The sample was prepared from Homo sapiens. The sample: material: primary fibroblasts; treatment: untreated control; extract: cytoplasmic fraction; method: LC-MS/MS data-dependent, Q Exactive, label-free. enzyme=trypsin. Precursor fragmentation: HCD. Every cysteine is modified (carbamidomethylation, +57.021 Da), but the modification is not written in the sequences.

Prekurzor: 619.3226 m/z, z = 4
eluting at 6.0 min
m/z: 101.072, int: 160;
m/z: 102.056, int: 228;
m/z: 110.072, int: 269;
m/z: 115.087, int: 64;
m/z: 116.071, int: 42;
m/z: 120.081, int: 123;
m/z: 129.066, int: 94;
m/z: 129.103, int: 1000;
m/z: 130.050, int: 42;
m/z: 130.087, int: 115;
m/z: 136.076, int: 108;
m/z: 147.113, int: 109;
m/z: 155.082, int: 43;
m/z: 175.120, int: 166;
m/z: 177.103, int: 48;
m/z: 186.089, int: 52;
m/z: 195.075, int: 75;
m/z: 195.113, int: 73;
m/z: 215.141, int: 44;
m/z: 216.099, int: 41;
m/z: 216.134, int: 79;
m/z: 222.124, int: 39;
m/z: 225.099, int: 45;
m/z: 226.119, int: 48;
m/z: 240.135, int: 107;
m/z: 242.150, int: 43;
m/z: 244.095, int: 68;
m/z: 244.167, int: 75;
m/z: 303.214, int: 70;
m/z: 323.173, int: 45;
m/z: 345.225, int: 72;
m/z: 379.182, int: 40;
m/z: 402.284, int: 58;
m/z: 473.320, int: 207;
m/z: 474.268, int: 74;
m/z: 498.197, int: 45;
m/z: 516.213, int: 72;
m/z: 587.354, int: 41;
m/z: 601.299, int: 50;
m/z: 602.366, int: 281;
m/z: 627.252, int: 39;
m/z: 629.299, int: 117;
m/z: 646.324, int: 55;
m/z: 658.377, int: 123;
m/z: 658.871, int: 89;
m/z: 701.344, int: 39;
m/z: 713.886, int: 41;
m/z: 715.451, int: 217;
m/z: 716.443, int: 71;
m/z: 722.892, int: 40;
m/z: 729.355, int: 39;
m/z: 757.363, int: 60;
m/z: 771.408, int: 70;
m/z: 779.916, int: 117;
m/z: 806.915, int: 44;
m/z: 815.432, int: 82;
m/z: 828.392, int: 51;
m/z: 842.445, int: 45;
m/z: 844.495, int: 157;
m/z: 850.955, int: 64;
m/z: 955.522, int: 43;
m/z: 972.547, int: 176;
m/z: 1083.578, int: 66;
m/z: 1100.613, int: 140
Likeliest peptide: QM(+15.99)KELQAANESKQQELEAVRK
Confidence in the match: very high
Bonds covered: 15 of 20; Protein match: Switch-associated protein 70 (SWAP70, Q9UH65); Position in protein: 340-360; Observed mass: 2473.261 Da; Order not fixed by the main ion series: Q1-L5, S11-K12
Explained peaks:
a1 101.072
E immonium 102.056
y1-H2O 129.103
y1-NH3 130.087
y1 147.113
int(AN) 186.089
int(NE-CO) 216.099
int(SK) 216.134
int(LQ) 242.150
int(NE) 244.095
y2 303.214
b6-NH3 2+ 379.182
y3 402.284
y4 473.320
b4-NH3 516.213
y5 602.366
b5-NH3 629.299
b5 646.324
y11 2+ 658.377
y12-H2O 2+ 713.886
y6 715.451
y12 2+ 722.892
b6-NH3 757.363
y13-NH3 2+ 771.408
y13 2+ 779.916
y14-NH3 2+ 806.915
y14 2+ 815.432
b7-NH3 828.392
y15-NH3 2+ 842.445
y7 844.495
y15 2+ 850.955
y8-NH3 955.522
y8 972.547
y9-NH3 1083.578
y9 1100.613